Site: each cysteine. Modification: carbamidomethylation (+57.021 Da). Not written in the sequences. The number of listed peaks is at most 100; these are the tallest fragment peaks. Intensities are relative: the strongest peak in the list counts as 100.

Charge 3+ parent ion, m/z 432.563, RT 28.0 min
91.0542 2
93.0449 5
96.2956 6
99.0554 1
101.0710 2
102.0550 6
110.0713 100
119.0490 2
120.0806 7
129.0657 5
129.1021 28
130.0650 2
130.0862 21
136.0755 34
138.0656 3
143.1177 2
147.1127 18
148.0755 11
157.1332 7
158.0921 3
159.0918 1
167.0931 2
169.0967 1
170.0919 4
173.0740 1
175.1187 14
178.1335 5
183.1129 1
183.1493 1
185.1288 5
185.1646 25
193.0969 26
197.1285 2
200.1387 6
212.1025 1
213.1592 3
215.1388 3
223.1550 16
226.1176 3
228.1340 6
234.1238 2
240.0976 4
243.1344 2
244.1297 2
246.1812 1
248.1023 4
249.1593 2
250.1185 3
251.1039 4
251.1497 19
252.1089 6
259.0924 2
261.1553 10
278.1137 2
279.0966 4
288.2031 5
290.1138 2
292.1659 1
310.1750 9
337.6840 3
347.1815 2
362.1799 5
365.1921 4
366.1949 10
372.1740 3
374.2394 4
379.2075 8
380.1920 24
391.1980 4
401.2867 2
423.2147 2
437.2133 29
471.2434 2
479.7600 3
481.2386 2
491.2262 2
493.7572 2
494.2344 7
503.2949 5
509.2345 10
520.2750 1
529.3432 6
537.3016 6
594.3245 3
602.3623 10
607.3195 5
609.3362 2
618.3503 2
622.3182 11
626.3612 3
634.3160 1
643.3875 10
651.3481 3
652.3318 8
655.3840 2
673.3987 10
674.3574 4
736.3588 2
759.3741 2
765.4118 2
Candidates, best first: {"HLEELHNLYK": "high"}
PTMs: none; Elemental formula: C59H90N16O17; Theoretical neutral mass: 1294.6670 Da; Bond coverage: 8 of 9; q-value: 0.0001; Species: Escherichia coli; Residues the ladder does not order: H1-L2
Fragment matches: 102.06 immonium E, 110.07 immonium H, 129.10 y1-H2O, 130.09 y1-NH3, 136.08 immonium Y, 147.11 y1, 200.14 internal NL-CO, 215.14 internal LE-CO, 223.16 a2, 228.13 internal NL, 243.13 internal LE, 251.15 b2, 252.11 internal HN, 259.09 internal EE, 292.17 y2-H2O, 310.18 y2, 337.68 y5++, 362.18 b3-H2O, 365.19 internal LHN, 372.17 internal LEE, 380.19 b3, 391.20 internal NLY, 437.21 b7++, 481.24 a4, 491.23 b4-H2O, 493.76 b8++, 494.23 internal ELHN, 509.23 b4, 520.28 y4-NH3, 537.30 y4, 594.32 a5, 622.32 b5, 674.36 y5, 759.37 b6

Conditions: Species sampled: Escherichia coli. Proteins were proteolysed with trypsin. These are HCD spectra acquired on Q Exactive.